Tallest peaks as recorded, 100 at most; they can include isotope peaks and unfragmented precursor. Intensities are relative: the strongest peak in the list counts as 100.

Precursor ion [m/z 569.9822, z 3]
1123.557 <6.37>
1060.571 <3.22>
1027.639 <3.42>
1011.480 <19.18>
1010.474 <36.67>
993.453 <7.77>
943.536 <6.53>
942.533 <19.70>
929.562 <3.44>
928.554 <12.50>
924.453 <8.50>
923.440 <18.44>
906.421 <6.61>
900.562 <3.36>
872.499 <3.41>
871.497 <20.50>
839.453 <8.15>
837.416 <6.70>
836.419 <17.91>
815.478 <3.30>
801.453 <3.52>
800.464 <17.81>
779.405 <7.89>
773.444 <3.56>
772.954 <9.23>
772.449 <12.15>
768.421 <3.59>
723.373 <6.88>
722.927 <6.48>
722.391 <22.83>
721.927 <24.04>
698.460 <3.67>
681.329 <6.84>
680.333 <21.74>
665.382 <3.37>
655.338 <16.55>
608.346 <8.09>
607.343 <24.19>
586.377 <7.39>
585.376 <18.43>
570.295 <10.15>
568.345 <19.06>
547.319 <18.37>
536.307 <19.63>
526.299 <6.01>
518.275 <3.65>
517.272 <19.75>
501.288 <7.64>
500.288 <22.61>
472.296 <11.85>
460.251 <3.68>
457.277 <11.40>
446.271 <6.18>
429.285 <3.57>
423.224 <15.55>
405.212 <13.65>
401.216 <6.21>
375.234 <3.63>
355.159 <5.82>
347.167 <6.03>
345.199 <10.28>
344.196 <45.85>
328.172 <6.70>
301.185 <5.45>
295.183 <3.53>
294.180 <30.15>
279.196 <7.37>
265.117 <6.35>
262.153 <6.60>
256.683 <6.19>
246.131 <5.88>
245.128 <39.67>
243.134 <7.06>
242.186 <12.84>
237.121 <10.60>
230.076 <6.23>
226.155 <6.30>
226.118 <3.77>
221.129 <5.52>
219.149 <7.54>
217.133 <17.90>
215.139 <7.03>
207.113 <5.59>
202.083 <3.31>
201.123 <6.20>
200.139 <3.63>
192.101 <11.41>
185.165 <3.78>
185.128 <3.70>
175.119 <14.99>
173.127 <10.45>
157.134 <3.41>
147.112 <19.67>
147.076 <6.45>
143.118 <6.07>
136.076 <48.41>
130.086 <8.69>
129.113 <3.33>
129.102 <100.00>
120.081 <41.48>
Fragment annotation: y1 +K = 147.112, y2 +F = 294.180, y3 +E = 423.224, y4 +L = 536.307, y5 +A = 607.343, y7 +ND = 836.419, y8 +S = 923.440, y9 +S = 1010.474, y10 +I = 1123.557, b2 +LK = 242.186, b5 +PFV = 585.376, b6 +I = 698.460, y1-H2O = 129.102, y1-NH3 = 130.086, y3-H2O = 405.212, y8-NH3 = 906.421, y9-NH3 = 993.453, b5-NH3 = 568.345, internal PFV = 344.196, internal PFVI = 457.277, Imm-F = 120.081, y2 iso1 = 295.183, internal PFV iso1 = 345.199, b5 iso1 = 586.377, y5 iso1 = 608.346, y7 iso1 = 837.416, y9 iso1 = 1011.480
ID: LKPFVISSNDALEFK
Confidence: 99%
Modifications: none; Intensity explained: 44%; Neutral mass: 1706.925 Da; Residues whose order the peaks leave open: L1-K2, P3-V5, N9-D10
Likely also present: YTILRPAIVYGIGDR (3+, m/z 569.66): y1 = 175.119, b2 = 265.117, y3 = 347.167, y4 = 460.251, y5 = 517.272, y6 = 680.333, y7 = 779.405, b7 = 815.478, b8 = 928.554, y10 = 1060.571

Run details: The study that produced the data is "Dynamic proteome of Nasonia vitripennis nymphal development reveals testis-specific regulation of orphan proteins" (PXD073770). Organism of origin: Nasonia vitripennis. Peptides were produced with trypsin as the protease. MS instrument: Q Exactive HF.